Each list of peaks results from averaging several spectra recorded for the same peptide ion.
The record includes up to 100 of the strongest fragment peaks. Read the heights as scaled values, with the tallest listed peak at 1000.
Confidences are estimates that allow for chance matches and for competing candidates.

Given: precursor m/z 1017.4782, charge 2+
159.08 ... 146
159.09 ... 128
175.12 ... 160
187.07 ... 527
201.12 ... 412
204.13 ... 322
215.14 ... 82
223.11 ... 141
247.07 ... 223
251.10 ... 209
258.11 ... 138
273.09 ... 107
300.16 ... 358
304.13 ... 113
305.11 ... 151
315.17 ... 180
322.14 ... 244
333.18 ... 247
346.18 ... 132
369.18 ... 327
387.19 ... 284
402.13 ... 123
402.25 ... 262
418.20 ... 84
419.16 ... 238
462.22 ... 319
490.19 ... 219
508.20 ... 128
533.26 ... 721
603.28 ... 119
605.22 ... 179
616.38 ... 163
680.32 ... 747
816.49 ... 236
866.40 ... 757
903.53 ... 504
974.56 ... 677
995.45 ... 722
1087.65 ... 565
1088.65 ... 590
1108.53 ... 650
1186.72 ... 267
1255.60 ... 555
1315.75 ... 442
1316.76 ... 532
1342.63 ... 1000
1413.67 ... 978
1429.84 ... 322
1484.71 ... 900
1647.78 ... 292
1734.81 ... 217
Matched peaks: y11 = 1342.63, y12 = 1413.67, y13 = 1484.71, y7 = 866.40, y6 = 680.32, y8 = 995.45, y5 = 533.26, y9 = 1108.53, y10 = 1255.60, b2 = 187.07, internal-IS = 201.12, b3 = 300.16, b4-H2O = 369.18, y2 = 204.13, y4 = 462.22, y14 = 1647.78, b4 = 387.19, y3 = 333.18, internal-SYA = 322.14, y15 = 1734.81, internal-SY = 251.10, y3-H2O = 315.17, a2 = 159.08, internal-SY-CO = 223.11, imm. W = 159.09, b6-H2O = 603.28, internal-SYA-H2O = 304.13
ID: GEISYAASFIEWFAEEGK
ID confidence: secure, 99%
Could also be: nothing close
Modified residues: none
Molecular formula: C95H132N20O30
Share of listed intensity explained: 64%
Protein: Succinate-semialdehyde dehydrogenase [NADP(+)] GabD (gabD, P25526)
Taxon: Escherichia coli
Order not fixed by the main ion series: G1-E2, G17-K18

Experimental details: Source species: Escherichia coli. Precursor fragmentation: HCD.